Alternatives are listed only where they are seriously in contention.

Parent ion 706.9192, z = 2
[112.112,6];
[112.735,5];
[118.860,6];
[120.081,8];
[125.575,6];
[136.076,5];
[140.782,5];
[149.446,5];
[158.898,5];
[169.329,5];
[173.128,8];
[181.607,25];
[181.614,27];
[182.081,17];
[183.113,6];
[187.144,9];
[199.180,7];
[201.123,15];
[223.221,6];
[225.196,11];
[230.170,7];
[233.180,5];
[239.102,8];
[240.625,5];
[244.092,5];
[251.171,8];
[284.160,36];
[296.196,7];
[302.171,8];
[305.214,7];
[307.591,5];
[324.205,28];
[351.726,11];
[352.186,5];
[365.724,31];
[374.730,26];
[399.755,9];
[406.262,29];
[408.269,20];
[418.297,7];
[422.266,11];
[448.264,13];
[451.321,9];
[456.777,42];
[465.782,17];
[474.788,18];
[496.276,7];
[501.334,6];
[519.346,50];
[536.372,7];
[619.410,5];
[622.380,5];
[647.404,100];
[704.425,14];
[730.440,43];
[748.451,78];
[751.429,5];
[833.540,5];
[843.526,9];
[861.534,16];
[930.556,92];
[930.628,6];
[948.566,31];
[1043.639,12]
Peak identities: [(182.081, "y(1) +Y"), (239.102, "y(2) +G"), (352.186, "y(3) +L"), (406.262, "b(1) +(tmtpro)-T"), (519.346, "b(2) +L"), (647.404, "b(3) +Q"), (748.451, "b(4) +T"), (861.534, "b(5) +I"), (948.566, "b(6) +S"), (501.334, "b(2)-H2O"), (730.440, "b(4)-H2O"), (843.526, "b(5)-H2O"), (930.556, "b(6)-H2O"), (1043.639, "b(7)-H2O"), (619.410, "a(3)"), (833.540, "a(5)"), (173.128, "internal IS-CO"), (183.113, "internal IS-H2O"), (201.123, "internal IS"), (284.160, "internal TIS-H2O"), (302.171, "internal TIS"), (136.076, "imm Y"), (305.214, "whole tag")]
Peptide call: (tmtpro)-TLQTISLLGY
Estimated confidence: 0.99
Modified residues: a TMTpro tag on the N-terminus | Elemental formula: C59[13C]7H110N12[15N]2O19 | Calculated mass: 1411.8247 Da | Bond coverage: 9 of 9 | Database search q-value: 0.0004 | Protein match: SWI/SNF-related matrix-associated actin-dependent regulator of chromatin subfamily A member 5 (SMARCA5, O60264) | Position in protein: 212-221 | Precursor neutral mass: 1411.824 Da | Termini: one end was not made by the enzyme

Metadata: Origin (species): Homo sapiens. Cleavage enzyme: trypsin. Instrument and fragmentation method: Orbitrap Eclipse, HCD.